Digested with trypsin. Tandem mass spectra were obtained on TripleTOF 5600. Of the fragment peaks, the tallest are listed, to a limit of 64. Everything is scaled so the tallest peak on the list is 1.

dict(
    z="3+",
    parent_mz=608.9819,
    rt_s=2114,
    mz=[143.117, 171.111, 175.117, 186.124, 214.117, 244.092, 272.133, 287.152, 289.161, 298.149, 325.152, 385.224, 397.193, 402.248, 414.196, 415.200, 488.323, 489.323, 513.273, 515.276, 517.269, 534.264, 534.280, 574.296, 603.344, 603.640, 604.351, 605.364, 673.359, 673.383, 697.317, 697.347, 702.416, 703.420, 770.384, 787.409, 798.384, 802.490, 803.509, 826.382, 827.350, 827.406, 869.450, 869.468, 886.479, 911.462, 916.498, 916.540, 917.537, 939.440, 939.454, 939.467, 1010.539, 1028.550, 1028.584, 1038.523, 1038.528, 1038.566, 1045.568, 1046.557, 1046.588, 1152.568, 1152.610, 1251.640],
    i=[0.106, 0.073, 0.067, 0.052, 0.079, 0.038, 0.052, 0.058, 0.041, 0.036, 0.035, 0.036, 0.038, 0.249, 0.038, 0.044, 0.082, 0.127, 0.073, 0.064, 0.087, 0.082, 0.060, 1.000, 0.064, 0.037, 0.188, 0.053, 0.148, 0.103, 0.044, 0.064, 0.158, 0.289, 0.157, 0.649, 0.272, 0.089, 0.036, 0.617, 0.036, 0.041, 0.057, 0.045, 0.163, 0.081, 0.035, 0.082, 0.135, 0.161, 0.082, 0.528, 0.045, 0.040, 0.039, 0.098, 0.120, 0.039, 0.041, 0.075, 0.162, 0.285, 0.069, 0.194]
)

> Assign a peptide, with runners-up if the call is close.
FRTEYEIVNVGDINR
Estimated confidence: 0.99

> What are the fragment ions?
y1: 175.117
int(VN-CO): 186.124
int(VN): 214.117
y2-NH3: 272.133
b2-NH3: 287.152
y2: 289.161
y3-NH3: 385.224
y3: 402.248
y4: 517.269
b4: 534.264
y5: 574.296
y6: 673.359
b5: 697.317
y7-NH3: 770.384
y7: 787.409
b6: 826.382
y8-NH3: 869.450
y8: 886.479
a7: 911.462
b7: 939.454
b8: 1038.528
b9: 1152.568
b10: 1251.640

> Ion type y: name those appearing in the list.
y1, y2, y3, y4, y5, y6, y7 and y8.

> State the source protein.
Large ribosomal subunit protein uL15 (rplO, P9WHD7, Mycobacterium tuberculosis), residues 70 to 84.